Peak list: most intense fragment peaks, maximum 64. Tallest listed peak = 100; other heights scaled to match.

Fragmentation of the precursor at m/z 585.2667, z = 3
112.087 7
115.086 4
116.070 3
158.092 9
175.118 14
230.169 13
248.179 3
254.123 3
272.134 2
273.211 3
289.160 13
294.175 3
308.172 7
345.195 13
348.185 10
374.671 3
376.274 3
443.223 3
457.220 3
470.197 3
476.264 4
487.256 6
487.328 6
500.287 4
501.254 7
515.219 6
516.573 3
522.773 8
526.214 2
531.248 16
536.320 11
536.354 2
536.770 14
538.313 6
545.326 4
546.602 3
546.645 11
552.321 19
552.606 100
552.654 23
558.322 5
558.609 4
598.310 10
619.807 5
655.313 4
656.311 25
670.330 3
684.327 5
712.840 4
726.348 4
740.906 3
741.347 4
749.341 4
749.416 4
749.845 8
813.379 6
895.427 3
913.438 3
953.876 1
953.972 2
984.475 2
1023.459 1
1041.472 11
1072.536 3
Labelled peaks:
  175.12 y1 +R
  289.16 y3 +GG
  345.20 b1 +[+229.1629]-D
  308.17 b3 2+ +NR
  501.25 b7 2+
  1072.54 b8 +A
  536.77 b8 2+
  158.09 y1-NH3
  272.13 y3-NH3
  655.31 y7-H3PO4
  726.35 y8-H3PO4
  813.38 y9-H3PO4
  1041.47 y11-H3PO4
  656.31 y13-H3PO4 2+
  598.31 b3-NH3
  348.19 b4-NH3 2+
  913.44 b6-NH3
  457.22 b6-NH3 2+
  984.48 b7-NH3
  619.81 b10-H3PO4 2+
  684.33 b11-H3PO4 2+
  712.84 b12-H3PO4 2+
  741.35 b13-H3PO4 2+
  552.61 prec-H3PO4 3+
  112.09 imm(R-NH3)
  230.17 tag ion
Leading candidate: [+229.1629]-DNRPMSAAPS[+79.9663]EGGR
Conf.: 0.99
Intensity explained: 59% | Cleavages seen: 6 of 13 | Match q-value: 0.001 | From protein: Dynein axonemal intermediate chain 4 (BOP5, Q5XPS1) | Protein positions: 484-497 | Species: Chlamydomonas reinhardtii | Observed mass: 1752.778 Da | Residues whose order the peaks leave open: N2-R3, P4-A7, P9-E11

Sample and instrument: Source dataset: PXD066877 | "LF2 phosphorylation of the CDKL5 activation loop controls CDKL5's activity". The sample originates from Chlamydomonas reinhardtii. Experimental condition: method: TMT 6-plex, Q Exactive Plus. Proteolysis: trypsin. Fragmentation mode: HCD.